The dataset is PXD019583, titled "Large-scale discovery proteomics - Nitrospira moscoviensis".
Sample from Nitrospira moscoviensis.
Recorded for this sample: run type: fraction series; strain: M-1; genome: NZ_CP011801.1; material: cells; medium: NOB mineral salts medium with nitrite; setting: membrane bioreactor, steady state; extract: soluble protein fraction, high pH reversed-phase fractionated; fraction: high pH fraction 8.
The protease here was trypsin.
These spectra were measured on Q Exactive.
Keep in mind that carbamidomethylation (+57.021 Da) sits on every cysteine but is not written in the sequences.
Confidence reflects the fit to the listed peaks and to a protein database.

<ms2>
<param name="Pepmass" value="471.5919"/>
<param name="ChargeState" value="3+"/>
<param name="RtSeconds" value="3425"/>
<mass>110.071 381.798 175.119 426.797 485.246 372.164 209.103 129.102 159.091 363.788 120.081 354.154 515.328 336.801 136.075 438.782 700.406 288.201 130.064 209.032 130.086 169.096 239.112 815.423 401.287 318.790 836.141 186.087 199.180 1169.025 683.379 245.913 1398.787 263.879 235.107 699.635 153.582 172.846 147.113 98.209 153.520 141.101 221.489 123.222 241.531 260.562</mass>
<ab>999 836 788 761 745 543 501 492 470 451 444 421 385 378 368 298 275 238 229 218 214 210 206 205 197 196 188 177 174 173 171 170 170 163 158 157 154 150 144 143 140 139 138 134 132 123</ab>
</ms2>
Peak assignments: [(110.071, "imm(H)"), (136.075, "imm(Y)"), (175.119, "y1"), (186.087, "internal-GQ"), (209.103, "b2"), (235.107, "internal-AY"), (288.201, "y2"), (354.154, "b3-H2O"), (372.164, "b3"), (401.287, "y3"), (485.246, "b4"), (515.328, "y4"), (683.379, "y6-NH3"), (700.406, "y6"), (815.423, "y7")]
Putative peptide: HAYLLDGQNLLR
Estimated probability: 99%
Mods: none; Calculated mass: 1411.7572 Da; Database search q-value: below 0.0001; Taxon: Nitrospira moscoviensis